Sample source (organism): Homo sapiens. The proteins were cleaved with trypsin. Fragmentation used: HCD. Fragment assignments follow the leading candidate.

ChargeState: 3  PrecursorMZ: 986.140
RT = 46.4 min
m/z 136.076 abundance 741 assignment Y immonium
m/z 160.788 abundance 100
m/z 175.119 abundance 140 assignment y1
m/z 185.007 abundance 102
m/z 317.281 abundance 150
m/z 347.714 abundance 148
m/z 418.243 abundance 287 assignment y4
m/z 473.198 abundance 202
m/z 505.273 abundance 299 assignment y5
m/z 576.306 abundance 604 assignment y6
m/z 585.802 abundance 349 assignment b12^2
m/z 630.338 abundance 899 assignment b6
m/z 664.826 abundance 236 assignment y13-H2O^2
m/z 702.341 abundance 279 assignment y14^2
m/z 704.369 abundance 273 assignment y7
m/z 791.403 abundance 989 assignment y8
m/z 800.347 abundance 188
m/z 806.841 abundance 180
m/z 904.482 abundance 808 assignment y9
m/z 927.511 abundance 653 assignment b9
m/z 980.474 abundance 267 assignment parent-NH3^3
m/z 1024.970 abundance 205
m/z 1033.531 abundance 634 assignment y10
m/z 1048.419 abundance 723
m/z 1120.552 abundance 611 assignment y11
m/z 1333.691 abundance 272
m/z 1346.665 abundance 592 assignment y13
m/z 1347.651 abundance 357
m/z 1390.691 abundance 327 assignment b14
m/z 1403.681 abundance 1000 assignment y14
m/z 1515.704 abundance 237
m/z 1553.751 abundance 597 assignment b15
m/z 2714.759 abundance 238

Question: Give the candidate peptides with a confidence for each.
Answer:
- RAAAM(ox)LPTVGEGYGYGPESELSQASAATR (prob. 0.99)

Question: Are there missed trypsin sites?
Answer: Missed cleavage count: 1; located after R1.

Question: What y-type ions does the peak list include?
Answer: y1, y4, y5, y6, y7, y8, y9, y10, y11, y13 and y14.

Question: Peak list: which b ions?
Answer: b6, b9, b12, b14 and b15.